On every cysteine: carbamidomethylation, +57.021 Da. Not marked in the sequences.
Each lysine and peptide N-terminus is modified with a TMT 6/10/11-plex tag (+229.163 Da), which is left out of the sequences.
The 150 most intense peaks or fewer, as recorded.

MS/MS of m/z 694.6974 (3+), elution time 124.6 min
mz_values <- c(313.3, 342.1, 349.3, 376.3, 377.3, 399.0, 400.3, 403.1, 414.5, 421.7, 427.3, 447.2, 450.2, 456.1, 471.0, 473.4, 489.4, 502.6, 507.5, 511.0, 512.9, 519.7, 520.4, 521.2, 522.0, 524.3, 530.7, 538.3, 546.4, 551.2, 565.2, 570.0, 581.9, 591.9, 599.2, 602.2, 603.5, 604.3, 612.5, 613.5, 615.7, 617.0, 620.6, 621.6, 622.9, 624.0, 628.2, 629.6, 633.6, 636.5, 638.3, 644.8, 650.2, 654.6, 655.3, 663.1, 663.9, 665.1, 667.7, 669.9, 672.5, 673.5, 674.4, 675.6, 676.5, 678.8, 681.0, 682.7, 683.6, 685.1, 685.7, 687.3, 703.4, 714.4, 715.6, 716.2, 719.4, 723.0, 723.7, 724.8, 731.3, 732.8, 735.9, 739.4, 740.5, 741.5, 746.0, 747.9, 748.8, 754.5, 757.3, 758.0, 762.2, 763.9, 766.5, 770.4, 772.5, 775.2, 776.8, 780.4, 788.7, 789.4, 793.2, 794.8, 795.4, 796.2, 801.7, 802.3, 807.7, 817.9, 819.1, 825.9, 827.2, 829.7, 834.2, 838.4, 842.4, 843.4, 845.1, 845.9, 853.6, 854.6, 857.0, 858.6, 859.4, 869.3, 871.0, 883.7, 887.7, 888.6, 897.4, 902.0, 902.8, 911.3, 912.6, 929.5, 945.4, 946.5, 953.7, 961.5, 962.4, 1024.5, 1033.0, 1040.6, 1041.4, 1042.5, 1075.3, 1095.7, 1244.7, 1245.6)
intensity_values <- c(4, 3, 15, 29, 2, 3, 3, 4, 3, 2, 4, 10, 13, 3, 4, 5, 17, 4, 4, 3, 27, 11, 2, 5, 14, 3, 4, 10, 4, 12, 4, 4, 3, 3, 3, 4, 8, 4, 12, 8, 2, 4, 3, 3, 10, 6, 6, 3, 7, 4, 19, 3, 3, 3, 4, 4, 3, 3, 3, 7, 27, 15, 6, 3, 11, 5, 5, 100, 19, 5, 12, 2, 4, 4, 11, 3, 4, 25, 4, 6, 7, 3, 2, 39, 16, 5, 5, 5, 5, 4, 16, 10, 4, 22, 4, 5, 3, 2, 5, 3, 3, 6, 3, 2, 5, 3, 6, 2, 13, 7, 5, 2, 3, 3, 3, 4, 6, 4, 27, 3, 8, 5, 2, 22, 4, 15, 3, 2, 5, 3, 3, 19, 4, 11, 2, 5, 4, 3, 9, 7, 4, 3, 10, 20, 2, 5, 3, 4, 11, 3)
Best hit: VALVN[Deamidated]DSLSDVTSTTSSR
ID confidence: strong, 90%
Calculated monoisotopic mass: 2081.0691 Da | Intensity explained: 28% | Backbone bonds with an ion: 11 of 17 | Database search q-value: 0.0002 | Protein's organism: Homo sapiens | Residues whose order the peaks leave open: V1-A2, L3-V4, N5-D6, S9-D10, S16-R18
Explained peaks: 349.3 y3, 450.2 y4, 551.2 y5, 638.3 y6, 739.4 y7, 838.4 y8, 1040.6 y10, 400.3 b2, 612.5 b4, 842.4 b6, 929.5 b7, 1042.5 b8, 522.0 b8^2, 1244.7 b10, 622.9 b10^2, 672.5 b11^2, 723.0 b12^2, 858.6 b15-H2O^2, 902.0 b16-H2O^2, 911.3 b16^2 or b7-H2O, 740.5 y7 isotope, 843.4 b6 isotope, 1041.4 y10 isotope, 1245.6 b10 isotope

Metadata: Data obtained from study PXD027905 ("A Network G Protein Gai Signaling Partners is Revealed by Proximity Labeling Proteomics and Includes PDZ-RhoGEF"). Taxonomy: Homo sapiens. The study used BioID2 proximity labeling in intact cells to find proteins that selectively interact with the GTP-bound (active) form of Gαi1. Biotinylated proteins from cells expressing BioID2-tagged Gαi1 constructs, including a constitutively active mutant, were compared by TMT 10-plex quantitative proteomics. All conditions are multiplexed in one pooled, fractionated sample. The protease here was trypsin. Instrument = Orbitrap Fusion; fragmentation = CID. Fragment tolerance: 0.5 m/z.